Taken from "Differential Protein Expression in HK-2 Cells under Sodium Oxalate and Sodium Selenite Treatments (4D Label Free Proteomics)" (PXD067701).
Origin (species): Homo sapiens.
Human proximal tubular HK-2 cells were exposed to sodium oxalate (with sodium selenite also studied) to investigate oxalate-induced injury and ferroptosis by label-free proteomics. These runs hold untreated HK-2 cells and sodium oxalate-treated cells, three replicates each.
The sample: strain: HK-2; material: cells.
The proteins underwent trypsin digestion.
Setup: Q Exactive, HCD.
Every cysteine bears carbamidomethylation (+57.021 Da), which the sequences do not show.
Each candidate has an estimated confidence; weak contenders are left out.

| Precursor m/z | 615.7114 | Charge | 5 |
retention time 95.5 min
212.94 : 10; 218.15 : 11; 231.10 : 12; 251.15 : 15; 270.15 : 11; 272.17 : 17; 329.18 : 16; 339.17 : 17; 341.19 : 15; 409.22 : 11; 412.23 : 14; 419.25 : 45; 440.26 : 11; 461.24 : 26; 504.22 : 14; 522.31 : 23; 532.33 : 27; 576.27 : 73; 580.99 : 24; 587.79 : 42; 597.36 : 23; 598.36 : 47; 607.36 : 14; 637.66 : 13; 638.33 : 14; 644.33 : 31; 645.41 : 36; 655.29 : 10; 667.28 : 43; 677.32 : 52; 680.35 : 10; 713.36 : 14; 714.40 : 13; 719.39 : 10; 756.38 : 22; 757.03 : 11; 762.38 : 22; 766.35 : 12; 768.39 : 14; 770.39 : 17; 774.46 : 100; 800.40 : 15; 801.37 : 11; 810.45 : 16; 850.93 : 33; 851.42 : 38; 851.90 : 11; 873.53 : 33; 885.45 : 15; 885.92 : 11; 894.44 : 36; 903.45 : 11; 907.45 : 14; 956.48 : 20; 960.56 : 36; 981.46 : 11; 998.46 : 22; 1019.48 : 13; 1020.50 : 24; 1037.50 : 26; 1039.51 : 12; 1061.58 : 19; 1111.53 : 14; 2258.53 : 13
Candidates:
- KMDEYVASLHLPSFDAHLTELTDDQAK (confidence 90%)
Modifications: none
Calculated mass: 3073.4703 Da
Precursor error: +16.4 ppm
Matched intensity: 35%
Protein's organism: Homo sapiens
Fragment matches:
m/z 218.15: y2
m/z 329.18: y3-NH3
m/z 409.22: ASLH internal
m/z 461.24: y4
m/z 504.22: b4
m/z 576.27: y5
m/z 587.79: b10^2+
m/z 644.33: b11^2+
m/z 655.29: PSFDAH internal
m/z 667.28: b5
m/z 677.32: y6
m/z 762.38: b20^3+
m/z 766.35: b6
m/z 770.39: y21^3+
m/z 801.37: b14-NH3^2+
m/z 885.92: y16-NH3^2+
m/z 894.44: y16^2+
m/z 1019.48: y18^2+
m/z 1020.50: y9
m/z 1037.50: b9